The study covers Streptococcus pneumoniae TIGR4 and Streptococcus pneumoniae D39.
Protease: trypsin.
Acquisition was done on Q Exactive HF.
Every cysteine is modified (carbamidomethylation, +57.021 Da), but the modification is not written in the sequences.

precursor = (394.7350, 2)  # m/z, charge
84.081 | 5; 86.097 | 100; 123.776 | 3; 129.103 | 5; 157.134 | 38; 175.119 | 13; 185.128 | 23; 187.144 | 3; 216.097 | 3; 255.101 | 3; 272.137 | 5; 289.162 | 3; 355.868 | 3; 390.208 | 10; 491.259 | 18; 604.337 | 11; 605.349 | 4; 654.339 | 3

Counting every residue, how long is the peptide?
Its length is 7 residues.

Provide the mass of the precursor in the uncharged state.
Using (m/z − 1.00728) × 2, the mass is 787.455 Da.

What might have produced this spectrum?
#1 LALTTNR - 0.99

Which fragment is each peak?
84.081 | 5 [?]; 86.097 | 100 [immonium L/I]; 123.776 | 3 [?]; 129.103 | 5 [?]; 157.134 | 38 [a2]; 175.119 | 13 [y1]; 185.128 | 23 [b2]; 187.144 | 3 [?]; 216.097 | 3 [internal-TN]; 255.101 | 3 [?]; 272.137 | 5 [y2-NH3]; 289.162 | 3 [y2]; 355.868 | 3 [?]; 390.208 | 10 [y3]; 491.259 | 18 [y4]; 604.337 | 11 [y5]; 605.349 | 4 [?]; 654.339 | 3 [?]

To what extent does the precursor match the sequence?
Calculated m/z: 394.7349; error: +0.3 ppm.

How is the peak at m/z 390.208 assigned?
mz=390.208; ion=y3; description=the last 3 residues (TNR), charge 1+

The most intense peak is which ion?
m/z 86.097 corresponds to immonium L/I, i.e. the immonium ion of leucine or isoleucine.

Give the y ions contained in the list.
y1, y2, y3, y4 and y5.